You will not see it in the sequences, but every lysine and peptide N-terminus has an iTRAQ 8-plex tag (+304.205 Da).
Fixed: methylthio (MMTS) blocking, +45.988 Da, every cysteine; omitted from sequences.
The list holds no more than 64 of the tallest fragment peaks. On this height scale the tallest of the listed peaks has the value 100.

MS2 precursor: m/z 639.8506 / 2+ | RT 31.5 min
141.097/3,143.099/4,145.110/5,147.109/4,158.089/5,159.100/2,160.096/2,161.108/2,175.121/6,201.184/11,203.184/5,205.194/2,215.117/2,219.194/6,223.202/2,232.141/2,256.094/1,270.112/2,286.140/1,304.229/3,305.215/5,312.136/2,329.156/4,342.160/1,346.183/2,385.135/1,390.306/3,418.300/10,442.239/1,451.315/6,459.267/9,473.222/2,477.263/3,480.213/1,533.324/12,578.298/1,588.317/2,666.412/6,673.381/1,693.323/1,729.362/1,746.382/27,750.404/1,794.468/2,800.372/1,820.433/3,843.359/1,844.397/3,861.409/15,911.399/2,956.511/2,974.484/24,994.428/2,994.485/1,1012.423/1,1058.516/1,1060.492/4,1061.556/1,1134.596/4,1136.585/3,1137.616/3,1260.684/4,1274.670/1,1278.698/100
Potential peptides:
- LDGTEINGR, probability 99%
Mods: only the fixed ones
Measured neutral mass: 1277.687 Da
Peak assignments: 175.121 y(1); 232.141 y(2); 346.183 y(3); 459.267 y(4); 588.317 y(5); 746.382 y(7); 861.409 y(8); 418.300 b(1); 533.324 b(2); 820.433 b(5); 158.089 y(1)-NH3; 215.117 y(2)-NH3; 329.156 y(3)-NH3; 442.239 y(4)-NH3; 286.140 y(5)-NH3++; 729.362 y(7)-NH3; 673.381 b(4)-H2O; 390.306 a(1); 1278.698 prec; 305.215 cleaved tag

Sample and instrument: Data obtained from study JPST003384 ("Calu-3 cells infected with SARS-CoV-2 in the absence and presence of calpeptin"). Sample source (organism): Homo sapiens. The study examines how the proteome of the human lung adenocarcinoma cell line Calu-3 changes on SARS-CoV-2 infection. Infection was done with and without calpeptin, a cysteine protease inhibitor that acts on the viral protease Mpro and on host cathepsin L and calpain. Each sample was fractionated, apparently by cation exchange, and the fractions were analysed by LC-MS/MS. Recorded for this sample: strain: Calu-3; material: cells. For digestion, trypsin was used. Instrument = TripleTOF 5600.